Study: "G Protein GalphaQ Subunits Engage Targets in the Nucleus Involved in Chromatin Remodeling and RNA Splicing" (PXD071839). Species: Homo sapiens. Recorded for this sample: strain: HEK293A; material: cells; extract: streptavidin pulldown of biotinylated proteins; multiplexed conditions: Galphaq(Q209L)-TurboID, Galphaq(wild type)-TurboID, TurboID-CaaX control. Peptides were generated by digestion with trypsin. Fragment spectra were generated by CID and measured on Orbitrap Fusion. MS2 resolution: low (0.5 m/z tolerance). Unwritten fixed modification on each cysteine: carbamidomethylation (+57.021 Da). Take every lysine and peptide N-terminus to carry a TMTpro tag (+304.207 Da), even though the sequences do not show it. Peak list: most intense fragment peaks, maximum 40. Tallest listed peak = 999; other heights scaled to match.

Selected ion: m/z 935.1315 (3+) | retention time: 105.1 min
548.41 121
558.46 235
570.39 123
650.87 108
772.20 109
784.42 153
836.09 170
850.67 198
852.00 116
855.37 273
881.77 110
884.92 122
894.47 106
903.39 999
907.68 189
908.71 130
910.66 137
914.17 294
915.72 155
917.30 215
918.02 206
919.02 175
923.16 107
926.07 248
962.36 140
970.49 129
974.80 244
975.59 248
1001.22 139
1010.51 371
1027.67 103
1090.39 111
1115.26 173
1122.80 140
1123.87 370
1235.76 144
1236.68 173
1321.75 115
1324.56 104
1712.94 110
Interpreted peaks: 558.46 y5 | 784.42 y7 | 855.37 y8 | 970.49 y9 | 910.66 b5 | 650.87 b8 2+ | 772.20 b10 2+ | 836.09 b11 2+ | 1010.51 b14 2+ | 1123.87 b16 2+
Call: NIIQHFENNQQYDAPEPGTQR, probability 0.90
Mods: only the fixed ones | Explained intensity: 27% | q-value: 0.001 | Source protein: Rho guanine nucleotide exchange factor 11 (ARHGEF11, O15085) | Protein positions: 567-587 | Neutral mass: 2802.373 Da | Order not shown by the fragments: N1-H5, F6-N8, N9-Q10, P15-E16, P17-R21